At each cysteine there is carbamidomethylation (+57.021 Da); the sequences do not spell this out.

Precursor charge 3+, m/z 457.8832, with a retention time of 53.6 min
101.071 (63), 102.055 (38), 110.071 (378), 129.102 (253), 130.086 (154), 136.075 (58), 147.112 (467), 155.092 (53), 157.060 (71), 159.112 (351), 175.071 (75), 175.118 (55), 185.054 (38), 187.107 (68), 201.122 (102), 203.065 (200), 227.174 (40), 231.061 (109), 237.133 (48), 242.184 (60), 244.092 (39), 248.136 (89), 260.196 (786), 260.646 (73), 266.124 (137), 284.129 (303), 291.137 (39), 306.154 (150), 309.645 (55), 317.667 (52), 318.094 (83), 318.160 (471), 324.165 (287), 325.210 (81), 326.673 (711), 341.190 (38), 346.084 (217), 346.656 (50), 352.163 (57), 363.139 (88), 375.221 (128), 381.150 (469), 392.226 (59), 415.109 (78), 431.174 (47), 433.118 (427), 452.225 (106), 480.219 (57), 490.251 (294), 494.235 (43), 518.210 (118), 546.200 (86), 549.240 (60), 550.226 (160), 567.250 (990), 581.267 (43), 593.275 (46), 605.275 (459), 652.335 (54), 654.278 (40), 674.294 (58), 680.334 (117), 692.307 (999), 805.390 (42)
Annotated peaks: 147.112 = y1, 260.196 = y2, 375.221 = y3, 490.251 = y4, 605.275 = y5, 692.307 = y6, 346.656 = y6 2+, 805.390 = y7, 593.275 = y10 2+, 187.107 = b2, 324.165 = b3, 452.225 = b4, 567.250 = b5, 284.129 = b5 2+, 680.334 = b6, 129.102 = y1-H2O, 130.086 = y1-NH3, 242.184 = y2-H2O, 674.294 = y6-H2O, 306.154 = b3-H2O, 549.240 = b5-H2O, 550.226 = b5-NH3, 159.112 = a2, 652.335 = a6, 175.071 = internal-SD-CO, 185.054 = internal-SD-H2O, 201.122 = internal-LS, 203.065 = internal-SD, 231.061 = internal-DD, 237.133 = internal-VH, 244.092 = internal-QD, 266.124 = internal-HQ, 318.094 = internal-SDD, 346.084 = internal-DDD, 381.150 = internal-HQD, 431.174 = internal-DLSD, 433.118 = internal-SDDD, 480.219 = internal-VHQD, 494.235 = internal-HQDL, 101.071 = immonium Q, 110.071 = immonium H
Top candidate: SVHQDLSDDDIK (0.99)
Theoretical neutral mass: 1370.6314 Da; Precursor error: -2.6 ppm; Explained intensity: 78%; Bond coverage: 10 of 11; Species: Homo sapiens; Residues the ladder does not order: S1-V2

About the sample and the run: The sample was taken from Homo sapiens. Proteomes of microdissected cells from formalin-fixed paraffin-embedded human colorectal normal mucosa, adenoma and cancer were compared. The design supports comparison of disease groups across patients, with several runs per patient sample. Recorded for this sample: material: colorectal tissue, microdissected cells (FFPE); clinical group: cancer. Method used for fragmentation: HCD.